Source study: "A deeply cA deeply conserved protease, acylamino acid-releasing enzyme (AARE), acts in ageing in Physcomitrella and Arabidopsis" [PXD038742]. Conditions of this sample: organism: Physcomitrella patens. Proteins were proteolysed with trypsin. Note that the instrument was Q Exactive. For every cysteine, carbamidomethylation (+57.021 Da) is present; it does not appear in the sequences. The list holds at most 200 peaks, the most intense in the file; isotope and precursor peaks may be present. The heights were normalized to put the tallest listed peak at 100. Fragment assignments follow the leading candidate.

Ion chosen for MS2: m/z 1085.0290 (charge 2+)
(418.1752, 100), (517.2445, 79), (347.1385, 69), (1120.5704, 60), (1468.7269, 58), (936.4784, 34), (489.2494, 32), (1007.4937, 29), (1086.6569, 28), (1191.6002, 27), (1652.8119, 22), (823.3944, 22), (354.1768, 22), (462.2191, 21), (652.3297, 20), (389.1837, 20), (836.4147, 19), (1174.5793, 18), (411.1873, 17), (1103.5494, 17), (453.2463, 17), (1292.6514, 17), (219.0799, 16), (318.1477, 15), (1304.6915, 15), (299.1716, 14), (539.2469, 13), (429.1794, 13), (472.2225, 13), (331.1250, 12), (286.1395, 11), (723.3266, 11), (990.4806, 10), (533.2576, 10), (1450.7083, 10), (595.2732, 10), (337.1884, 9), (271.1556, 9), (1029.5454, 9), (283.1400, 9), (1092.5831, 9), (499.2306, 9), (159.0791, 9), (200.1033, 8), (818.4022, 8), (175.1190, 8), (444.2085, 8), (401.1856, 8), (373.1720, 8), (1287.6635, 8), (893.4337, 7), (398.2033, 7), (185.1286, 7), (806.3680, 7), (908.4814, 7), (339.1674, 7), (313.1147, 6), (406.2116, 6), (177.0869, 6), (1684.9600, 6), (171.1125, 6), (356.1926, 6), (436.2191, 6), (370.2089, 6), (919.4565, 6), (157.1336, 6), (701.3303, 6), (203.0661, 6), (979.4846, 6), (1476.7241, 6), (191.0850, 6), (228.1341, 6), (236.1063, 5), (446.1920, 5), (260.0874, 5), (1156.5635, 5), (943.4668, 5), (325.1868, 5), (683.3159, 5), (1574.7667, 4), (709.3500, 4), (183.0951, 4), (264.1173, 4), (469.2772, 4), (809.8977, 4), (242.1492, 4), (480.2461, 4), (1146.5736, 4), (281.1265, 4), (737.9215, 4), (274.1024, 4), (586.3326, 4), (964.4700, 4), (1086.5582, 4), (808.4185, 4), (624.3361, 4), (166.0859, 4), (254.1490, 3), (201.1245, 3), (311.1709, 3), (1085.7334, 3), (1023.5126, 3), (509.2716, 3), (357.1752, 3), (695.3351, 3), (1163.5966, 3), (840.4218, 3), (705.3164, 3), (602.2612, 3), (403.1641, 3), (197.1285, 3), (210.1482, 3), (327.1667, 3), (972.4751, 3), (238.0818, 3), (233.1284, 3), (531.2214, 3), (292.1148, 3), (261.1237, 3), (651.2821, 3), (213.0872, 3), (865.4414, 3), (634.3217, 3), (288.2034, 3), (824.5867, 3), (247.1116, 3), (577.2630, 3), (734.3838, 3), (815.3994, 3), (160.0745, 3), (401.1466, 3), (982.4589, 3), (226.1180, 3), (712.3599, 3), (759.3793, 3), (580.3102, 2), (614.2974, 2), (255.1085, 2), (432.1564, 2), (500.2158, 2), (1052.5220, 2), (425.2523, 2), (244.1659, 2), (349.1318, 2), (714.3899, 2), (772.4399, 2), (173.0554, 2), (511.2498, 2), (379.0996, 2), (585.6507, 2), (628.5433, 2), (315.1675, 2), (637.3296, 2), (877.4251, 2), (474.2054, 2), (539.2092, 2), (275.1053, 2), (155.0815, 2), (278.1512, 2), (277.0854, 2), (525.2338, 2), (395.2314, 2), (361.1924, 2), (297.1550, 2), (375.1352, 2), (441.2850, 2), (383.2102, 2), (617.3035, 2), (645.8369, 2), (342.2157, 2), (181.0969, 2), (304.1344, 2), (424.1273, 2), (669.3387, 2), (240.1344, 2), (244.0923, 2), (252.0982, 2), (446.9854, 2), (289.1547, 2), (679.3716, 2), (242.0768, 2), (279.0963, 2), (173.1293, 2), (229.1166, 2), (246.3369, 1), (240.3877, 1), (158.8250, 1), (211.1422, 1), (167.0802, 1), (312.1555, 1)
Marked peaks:
| m/z | ion |
|---|---|
| 177.0869 | y2 |
| 292.1148 | y3 |
| 349.1318 | y4 |
| 462.2191 | y5 |
| 533.2576 | y6 |
| 1468.7269 | y15 |
| 1652.8119 | y17 |
| 219.0799 | b2 |
| 347.1385 | b3 |
| 418.1752 | b4 |
| 517.2445 | b5 |
| 614.2974 | b6 |
| 701.3303 | b7 |
| 159.0791 | y2-H2O |
| 274.1024 | y3-H2O |
| 331.1250 | y4-H2O |
| 444.2085 | y5-H2O |
| 1450.7083 | y15-H2O |
| 155.0815 | b2-CH4SO |
| 283.1400 | b3-CH4SO |
| 354.1768 | b4-CH4SO |
| 401.1466 | b4-NH3 |
| 453.2463 | b5-CH4SO |
| 499.2306 | b5-H2O |
| 500.2158 | b5-NH3 |
| 637.3296 | b7-CH4SO |
| 683.3159 | b7-H2O |
| 734.3838 | b8-CH4SO |
| 877.4251 | b9-H2O |
| 191.0850 | a2 |
| 489.2494 | a5 |
| 242.0768 | int. GDS-H2O |
| 242.1492 | int. AIG |
| 260.0874 | int. GDS |
| 286.1395 | int. IGD |
| 299.1716 | int. QAV |
| 356.1926 | int. GNLA |
| 357.1752 | int. DQL |
| 370.2089 | int. AQAV |
| 373.1720 | int. IGDS |
| 411.1873 | int. PPTD |
| 480.2461 | int. PSPPT |
| 539.2469 | int. PPTDQ |
| 595.2732 | int. PSPPTD |
| 652.3297 | int. PPTDQL |
Matches:
  M[+15.9949]AQAVPSPPTDQLGNLAIGDSA | 90%
Modified residues: oxidation on M1 | Monoisotopic mass: 2168.0419 Da | Intensity explained: 45% | Backbone bonds with an ion: 11 of 21 | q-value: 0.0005 | From protein: Polyadenylate-binding protein (LOC112291280, A9SVZ7) | Residues: 624-645 | Observed mass: 2168.043 Da